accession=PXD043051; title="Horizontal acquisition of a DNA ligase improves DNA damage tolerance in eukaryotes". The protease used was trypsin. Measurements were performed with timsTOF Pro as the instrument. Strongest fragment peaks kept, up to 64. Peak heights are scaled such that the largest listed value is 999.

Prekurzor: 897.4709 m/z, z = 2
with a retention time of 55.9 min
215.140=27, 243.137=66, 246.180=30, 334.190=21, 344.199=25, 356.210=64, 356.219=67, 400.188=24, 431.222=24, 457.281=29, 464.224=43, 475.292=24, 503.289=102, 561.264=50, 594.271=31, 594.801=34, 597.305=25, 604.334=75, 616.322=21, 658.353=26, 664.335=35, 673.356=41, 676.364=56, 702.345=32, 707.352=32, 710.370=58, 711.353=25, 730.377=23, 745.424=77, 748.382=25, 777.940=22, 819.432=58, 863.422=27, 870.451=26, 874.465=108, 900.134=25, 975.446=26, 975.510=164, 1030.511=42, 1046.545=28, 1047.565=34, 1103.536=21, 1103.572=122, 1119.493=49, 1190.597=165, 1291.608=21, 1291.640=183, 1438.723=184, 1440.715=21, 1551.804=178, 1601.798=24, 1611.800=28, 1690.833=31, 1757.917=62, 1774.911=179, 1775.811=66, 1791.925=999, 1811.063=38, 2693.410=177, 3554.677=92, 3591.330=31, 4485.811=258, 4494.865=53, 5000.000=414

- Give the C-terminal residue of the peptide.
  Lysine (K)

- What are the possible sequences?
  EIIFTSGATESNNIAVK
Confidence: 99%
Other contenders: none

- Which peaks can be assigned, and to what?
  215.14 -> a(2), 243.14 -> b(2), 246.18 -> y(2), 356.22 -> b(3), 475.29 -> a(4), 503.29 -> b(4), 604.33 -> b(5), 673.36 -> b(6)-H2O, 711.35 -> y(14)-NH3 2+, 730.38 -> b(7)-H2O, 745.42 -> y(7), 748.38 -> b(7), 819.43 -> b(8), 874.47 -> y(8), 975.51 -> y(9), 1046.55 -> y(10), 1103.57 -> y(11), 1190.60 -> y(12), 1291.64 -> y(13), 1438.72 -> y(14), 1551.80 -> y(15)

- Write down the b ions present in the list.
  b2, b3, b4, b5, b7 and b8.

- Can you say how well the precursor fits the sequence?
  The expected m/z is 897.4676, making the error +3.7 ppm.

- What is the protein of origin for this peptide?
  cysteine desulfurase (EDS130_LOCUS24090, A0A814UQI6, Adineta ricciae), residues 119 to 135; number of other genes with the same peptide: 3.

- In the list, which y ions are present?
  y2, y7, y8, y9, y10, y11, y12, y13, y14 and y15.